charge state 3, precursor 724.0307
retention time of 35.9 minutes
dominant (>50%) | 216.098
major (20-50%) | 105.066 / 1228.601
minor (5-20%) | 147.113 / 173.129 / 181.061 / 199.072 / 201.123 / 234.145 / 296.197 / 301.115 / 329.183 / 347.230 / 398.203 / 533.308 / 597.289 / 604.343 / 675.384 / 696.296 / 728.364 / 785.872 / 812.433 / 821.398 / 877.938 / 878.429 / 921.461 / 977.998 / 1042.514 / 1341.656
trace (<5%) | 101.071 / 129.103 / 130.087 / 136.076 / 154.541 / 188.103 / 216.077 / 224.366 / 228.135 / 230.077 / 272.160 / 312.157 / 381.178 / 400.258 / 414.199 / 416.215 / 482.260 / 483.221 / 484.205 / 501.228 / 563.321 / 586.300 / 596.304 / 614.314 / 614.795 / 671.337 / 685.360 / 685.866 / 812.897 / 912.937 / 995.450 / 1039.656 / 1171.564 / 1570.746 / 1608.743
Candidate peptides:
  SQISLADNIGETEHAAWLSK (0.99)
Elemental formula: C94H148N26O33 | Calculated monoisotopic mass: 2169.0702 Da | Explained intensity: 76% | Neutral mass: 2169.070 Da | Order not fixed by the main ion series: S1-Q2, T12-E13
Matched peaks: Q immonium at 101.071 | y1-18 at 129.103 | y1-17 at 130.087 | y1 at 147.113 | int IS-28 at 173.129 | a2 at 188.103 | b2-17 at 199.072 | int IS at 201.123 | b2 at 216.098 | int NI at 228.135 | int DN at 230.077 | y2 at 234.145 | int SLA at 272.160 | int ADN at 301.115 | b3-17 at 312.157 | b3 at 329.183 | y3 at 347.230 | b4-18 at 398.203 | int LADN at 414.199 | b4 at 416.215 | y4 at 533.308 | y10^2 at 586.300 | y5 at 604.343 | y11^2 at 614.795 | y12^2 at 671.337 | y6 at 675.384 | y13^2 at 728.364 | y14^2 at 785.872 | y7 at 812.433 | y15-17^2 at 812.897 | y15^2 at 821.398 | y16^2 at 877.938 | y17-17^2 at 912.937 | y17^2 at 921.461 | y18^2 at 977.998 | y9 at 1042.514 | y10 at 1171.564 | y11 at 1228.601 | y12 at 1341.656 | y14 at 1570.746

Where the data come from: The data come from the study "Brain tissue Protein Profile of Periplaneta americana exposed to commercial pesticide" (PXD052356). The sample originates from Periplaneta americana. Brain lysate in urea/thiourea buffer, TCEP/DTT reduction, trypsin digestion, desalting; EASY-nLC 1200 with PepMap C18 50 cm column, 60 min gradient; Q Exactive Plus Orbitrap, m/z 350-2000. Experimental condition: material: brain tissue; treatment: commercial pesticide (Laxman Rekha). Proteolytic enzyme: trypsin. MS/MS fragmentation: HCD.